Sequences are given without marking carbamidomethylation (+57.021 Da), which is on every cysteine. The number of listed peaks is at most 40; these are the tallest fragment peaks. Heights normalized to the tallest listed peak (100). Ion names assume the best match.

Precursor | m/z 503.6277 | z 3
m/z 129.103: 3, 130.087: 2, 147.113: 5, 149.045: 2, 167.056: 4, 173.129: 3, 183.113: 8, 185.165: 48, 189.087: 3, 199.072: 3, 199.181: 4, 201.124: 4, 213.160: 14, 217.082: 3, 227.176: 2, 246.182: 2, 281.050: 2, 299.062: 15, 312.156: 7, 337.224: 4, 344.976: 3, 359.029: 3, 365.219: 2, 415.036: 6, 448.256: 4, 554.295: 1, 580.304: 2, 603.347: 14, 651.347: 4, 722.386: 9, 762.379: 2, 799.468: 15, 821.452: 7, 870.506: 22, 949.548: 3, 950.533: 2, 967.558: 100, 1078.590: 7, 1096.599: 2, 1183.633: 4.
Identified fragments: 147.113: y1 | 246.182: y2 | 603.347: y6 | 799.468: y8 | 870.506: y9 | 967.558: y10 | 1096.599: y11 | 1183.633: y12 | 213.160: b2 | 129.103: y1-H2O | 130.087: y1-NH3 | 949.548: y10-H2O | 950.533: y10-NH3 | 1078.590: y11-H2O | 185.165: a2 | 173.129: internal LS-CO | 183.113: internal LS-H2O | 189.087: internal SE-CO | 199.072: internal SE-H2O | 199.181: internal IL-CO | 201.124: internal LS | 217.082: internal SE | 227.176: internal IL | 365.219: internal PAT[Dehydrated]I
Rank 1: VILSEPAT[Dehydrated]ITNAAVK [0.85]
PTMs: dehydration on T8
Theoretical neutral mass: 1507.8610 Da
Error: +0.2 ppm
Matched intensity: 79%
Cleavages seen: 9 of 14
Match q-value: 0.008
Protein: T9SS type B sorting domain-containing protein (Fjoh_4934, A5FA40)
Protein's organism: Flavobacterium johnsoniae
Neutral mass: 1507.861 Da

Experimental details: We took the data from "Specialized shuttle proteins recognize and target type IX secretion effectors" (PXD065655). This one is from Flavobacterium johnsoniae. Cells cross-linked with DSSO, lysed in DDM, anti-GFP agarose pull-down, short SDS-PAGE stacking, in-gel trypsin digest; nanoLC C18 50 cm, Q Exactive Plus, data-dependent top-10 HCD, label-free quantification. Cleavage enzyme: trypsin. MS/MS acquired on Q Exactive Plus. Fragment m/z values are singly charged equivalents where a charge could be assigned, and as recorded otherwise.